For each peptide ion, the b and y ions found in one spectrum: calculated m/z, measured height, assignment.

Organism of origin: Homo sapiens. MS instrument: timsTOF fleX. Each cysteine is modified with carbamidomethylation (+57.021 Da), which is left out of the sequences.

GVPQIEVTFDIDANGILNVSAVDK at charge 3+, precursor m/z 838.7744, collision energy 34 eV
845.473	63	y8
845.936	79	y16^2
896.460	87	y17^2
945.994	73	y18^2
958.557	16	y9
971.520	75	b9
1015.578	100	y10
1129.621	90	y11
1179.613	16	y22^2
1199.631	81	b11
1200.658	75	y12

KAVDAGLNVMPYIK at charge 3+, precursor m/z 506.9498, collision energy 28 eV
630.326	85	b12^2
651.353	67	y5
864.465	46	y7
868.489	23	b9
1034.570	100	y9

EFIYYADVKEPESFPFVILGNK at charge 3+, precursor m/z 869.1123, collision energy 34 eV
887.535	68	y8
909.985	39	y16^2
945.504	54	y17^2
1027.036	95	y18^2
1031.496	64	b17^2
1088.038	100	b18^2
1108.567	70	y19^2